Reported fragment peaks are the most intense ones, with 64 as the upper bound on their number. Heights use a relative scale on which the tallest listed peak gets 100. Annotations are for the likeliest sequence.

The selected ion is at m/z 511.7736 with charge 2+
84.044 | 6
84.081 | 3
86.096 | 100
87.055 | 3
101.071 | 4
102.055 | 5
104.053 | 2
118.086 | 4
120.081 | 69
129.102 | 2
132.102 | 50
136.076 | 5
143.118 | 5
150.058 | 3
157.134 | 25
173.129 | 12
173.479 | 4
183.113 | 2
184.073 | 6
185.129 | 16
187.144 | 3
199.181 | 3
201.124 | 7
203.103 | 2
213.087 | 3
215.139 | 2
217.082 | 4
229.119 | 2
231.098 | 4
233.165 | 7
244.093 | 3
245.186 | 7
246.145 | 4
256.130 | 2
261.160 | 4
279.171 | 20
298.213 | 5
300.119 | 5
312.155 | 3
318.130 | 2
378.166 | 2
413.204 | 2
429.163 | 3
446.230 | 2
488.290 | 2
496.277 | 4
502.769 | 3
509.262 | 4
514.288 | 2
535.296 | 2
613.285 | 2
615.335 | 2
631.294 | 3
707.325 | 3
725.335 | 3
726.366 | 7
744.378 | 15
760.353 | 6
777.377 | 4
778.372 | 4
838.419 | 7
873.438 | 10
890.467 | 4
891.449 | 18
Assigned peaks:
ion	m/z
Imm-E-H2O	84.044
Imm-L/I	86.096
Imm-E	102.055
Imm-F	120.081
y1	132.102
a2	157.134
int. LS-CO	173.129
int. LS-H2O	183.113
b2	185.129
int. LS	201.124
int. ET-CO	203.103
int. ET-H2O	213.087
int. SE	217.082
int. ET	231.098
y2-H2O	261.160
y2	279.171
b3	298.213
int. SET-H2O	300.119
int. SET	318.130
int. TEF	378.166
b5-H2O	496.277
precursor-H2O 2+	502.769
y4	509.262
b5	514.288
b6	615.335
y6-H2O	707.325
y6	725.335
b7-H2O	726.366
b7	744.378
y7	838.419
b8-H2O	873.438
b8	891.449
Possible identities:
  AILSETEFL, 99%
Chemical formula: C47H75N9O16
Monoisotopic mass: 1021.5332 Da
Matched intensity: 79%
Protein's organism: Homo sapiens
Precursor neutral mass: 1021.533 Da

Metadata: Sample origin: Homo sapiens. Digestion enzyme: none used. MS/MS on Orbitrap Fusion, fragmentation by HCD.